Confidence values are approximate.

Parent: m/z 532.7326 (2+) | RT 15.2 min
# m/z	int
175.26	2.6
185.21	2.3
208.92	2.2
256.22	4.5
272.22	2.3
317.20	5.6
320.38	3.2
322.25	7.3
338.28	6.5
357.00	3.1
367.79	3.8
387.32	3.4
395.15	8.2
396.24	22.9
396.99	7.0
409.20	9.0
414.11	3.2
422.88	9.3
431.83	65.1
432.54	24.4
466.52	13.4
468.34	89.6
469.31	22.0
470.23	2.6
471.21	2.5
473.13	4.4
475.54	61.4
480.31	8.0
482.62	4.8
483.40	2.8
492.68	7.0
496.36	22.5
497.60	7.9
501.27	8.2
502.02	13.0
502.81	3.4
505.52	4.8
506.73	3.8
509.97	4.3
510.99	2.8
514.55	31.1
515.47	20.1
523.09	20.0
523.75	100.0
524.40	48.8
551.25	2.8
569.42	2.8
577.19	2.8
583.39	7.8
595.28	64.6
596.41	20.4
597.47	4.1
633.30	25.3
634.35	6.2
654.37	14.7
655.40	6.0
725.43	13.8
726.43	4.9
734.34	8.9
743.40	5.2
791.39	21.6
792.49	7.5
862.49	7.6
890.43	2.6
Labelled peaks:
- y2 +FR, 322.25
- y3 +C[+71.0371], 496.36
- y4 +H, 633.30
- y5 +T, 734.34
- y6 +G, 791.39
- y6^2, 396.24
- y7^2 +A, 431.83
- y8^2 +S, 475.54
- b6, 569.42
- b7 +C[+71.0371], 743.40
- b8 +F, 890.43
- y7-18^2, 422.88
- b2-18, 185.21
- b3-18, 256.22
- b5-18, 414.11
- b6-18, 551.25
- b7-18, 725.43
- p-18^2, 523.75
- y4 M+1, 634.35
- b7-18 M+1, 726.43
- y6 M+1, 792.49
Candidate peptides:
  DSAGTHC[+71.0371]FR | fairly high
Modifications: propionamide on C7; Precursor error: +0.1 ppm; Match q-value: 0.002; Precursor neutral mass: 1063.451 Da

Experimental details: Taxon: Verticillium longisporum. Conditions of this sample: strain: Vl43; material: culture supernatant (exoproteome); medium: simulated xylem medium; time: 4 days in test medium after 4 days pre-culture. The proteins underwent trypsin digestion. Run on LTQ Orbitrap Velos, fragmented with CID. Fragments were measured at unit resolution, so match them within 0.5 m/z.